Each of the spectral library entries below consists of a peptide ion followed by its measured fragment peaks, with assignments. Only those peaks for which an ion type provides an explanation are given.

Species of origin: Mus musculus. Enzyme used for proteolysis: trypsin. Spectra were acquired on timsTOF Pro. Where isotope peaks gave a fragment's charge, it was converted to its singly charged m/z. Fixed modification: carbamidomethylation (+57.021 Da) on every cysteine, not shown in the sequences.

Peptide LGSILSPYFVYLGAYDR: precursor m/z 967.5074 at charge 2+
1450.706 (43) = y12
1363.673 (100) = y11
1266.622 (11) = y10
1103.552 (22) = y9
956.486 (33) = y8
857.413 (28) = y7
694.353 (25) = y6
581.263 (22) = y5
571.339 (17) = b6
553.330 (15) = b6-H2O
543.354 (6) = a6
466.301 (14) = b5-H2O
371.226 (19) = b4
353.213 (13) = b4-H2O
240.134 (7) = b3-H2O
230.148 (8) = a3
Match confidence: very high